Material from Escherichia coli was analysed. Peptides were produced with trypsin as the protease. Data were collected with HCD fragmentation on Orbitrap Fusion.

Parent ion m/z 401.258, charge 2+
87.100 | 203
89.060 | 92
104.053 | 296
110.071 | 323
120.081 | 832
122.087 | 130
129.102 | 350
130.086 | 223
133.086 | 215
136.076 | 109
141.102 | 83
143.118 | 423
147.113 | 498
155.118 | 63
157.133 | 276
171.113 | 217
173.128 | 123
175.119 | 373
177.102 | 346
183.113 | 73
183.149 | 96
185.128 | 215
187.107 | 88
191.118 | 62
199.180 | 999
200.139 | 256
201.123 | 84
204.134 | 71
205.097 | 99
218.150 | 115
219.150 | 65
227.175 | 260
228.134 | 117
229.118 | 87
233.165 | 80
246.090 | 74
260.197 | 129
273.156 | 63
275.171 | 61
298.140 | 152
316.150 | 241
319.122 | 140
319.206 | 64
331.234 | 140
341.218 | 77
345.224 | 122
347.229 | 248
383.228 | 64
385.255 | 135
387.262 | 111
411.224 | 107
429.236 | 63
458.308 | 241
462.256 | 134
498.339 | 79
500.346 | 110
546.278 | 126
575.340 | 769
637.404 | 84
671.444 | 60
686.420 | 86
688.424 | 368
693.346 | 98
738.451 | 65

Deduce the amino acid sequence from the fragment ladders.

The precursor m/z of 401.258 at charge 2+ translates to a neutral mass of 800.501 Da.

y ions in order from the C-terminus, measured from water plus a proton (19.018):
y1 147.113: +128.095 = K
y2 260.197: +113.084 = L/I
y3 347.229: +87.032 = S
y4 462.256: +115.027 = D
y5 575.340: +113.084 = L/I
y6 688.424: +113.084 = L/I
Remainder from the last y ion to MH+: 113.08 = L/I

The assignment is IILDSIK, and calculation gives its mass as 800.501 Da. The steps do not tell L from I, so the letters chosen there are not shown by the ladders.

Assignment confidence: 0.99
Fragment annotation:
* 147.113 = y_1+
* 260.197 = y_2+
* 347.229 = y_3+
* 462.256 = y_4+
* 575.340 = y_5+
* 688.424 = y_6+
* 227.175 = b_2+
* 129.102 = y_1-H2O+
* 130.086 = y_1-NH3+
* 199.180 = a_2+
* 298.140 = int(LDS-H2O)
* 316.150 = int(LDS)
* 429.236 = int(ILDS)